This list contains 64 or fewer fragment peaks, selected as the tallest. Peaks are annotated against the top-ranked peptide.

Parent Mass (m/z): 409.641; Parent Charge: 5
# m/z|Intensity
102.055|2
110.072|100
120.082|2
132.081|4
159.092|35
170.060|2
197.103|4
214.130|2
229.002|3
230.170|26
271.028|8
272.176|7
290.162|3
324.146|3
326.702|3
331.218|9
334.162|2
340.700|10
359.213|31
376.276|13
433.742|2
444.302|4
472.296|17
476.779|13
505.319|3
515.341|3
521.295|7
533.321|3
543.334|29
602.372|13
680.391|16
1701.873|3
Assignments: 376.276 (y(1)), 505.319 (y(2)), 602.372 (y(3)), 476.779 (y(6)++), 533.321 (y(7)++), 359.213 (b(1)), 472.296 (b(2)), 543.334 (b(3)), 680.391 (b(4)), 340.700 (b(4)++), 433.742 (b(5)++), 331.218 (a(1)), 444.302 (a(2)), 515.341 (a(3)), 214.130 (int. GR), 324.146 (int. HW), 102.055 (E immonium), 110.072 (H immonium), 159.092 (W immonium), 230.170 (intact tag)
Interpretation: [TMT6plex]-ELAHWIIHGRPEK[TMT6plex] (99%)
Modifications: a TMT 6/10/11-plex tag on the N-terminus and a TMT 6/10/11-plex tag on K13
Formula: C89[13C]8H152N24[15N]2O22
Monoisotopic mass: 2043.1784 Da
Bonds covered: 10 of 12
Taxon: Danio rerio
Order taken from the database: H8-R10

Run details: Species of origin: Danio rerio. Sample conditions: material: liver; time: 21 days exposure. Protein cleavage by trypsin. Instrument for these spectra: Q Exactive.